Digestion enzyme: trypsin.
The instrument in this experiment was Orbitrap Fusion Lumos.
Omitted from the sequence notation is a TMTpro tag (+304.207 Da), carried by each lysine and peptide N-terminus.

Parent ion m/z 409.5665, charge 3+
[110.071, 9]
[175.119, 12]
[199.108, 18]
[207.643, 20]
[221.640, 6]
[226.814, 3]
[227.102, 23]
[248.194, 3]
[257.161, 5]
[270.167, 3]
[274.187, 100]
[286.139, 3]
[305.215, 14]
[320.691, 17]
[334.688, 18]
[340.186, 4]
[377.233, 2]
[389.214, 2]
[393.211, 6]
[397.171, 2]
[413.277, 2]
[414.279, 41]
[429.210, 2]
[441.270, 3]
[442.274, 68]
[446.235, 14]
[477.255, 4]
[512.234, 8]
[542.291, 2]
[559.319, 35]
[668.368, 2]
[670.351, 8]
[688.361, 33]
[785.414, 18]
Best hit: HPEIGDVR
Confidence: 0.99
Could also be: none
Formula: C47[13C]7H88N14[15N]2O16; Theoretical neutral mass: 1225.6740 Da; Error: +3.0 ppm; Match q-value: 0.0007
Peaks accounted for: 110.07 H immonium, 175.12 y1, 199.11 internal-PE-CO, 221.64 b1++, 227.10 internal-PE, 257.16 y2-NH3, 270.17 b2++, 274.19 y2, 286.14 internal-IGD, 305.22 whole tag, 334.69 b3++, 340.19 internal-PEI, 389.21 y3, 393.21 y7++, 414.28 a1, 429.21 y4-NH3, 442.27 b1, 446.24 y4, 477.26 b6++, 512.23 internal-PEIGD, 542.29 y5-NH3, 559.32 y5, 668.37 b3, 670.35 y6-H2O, 688.36 y6, 785.41 y7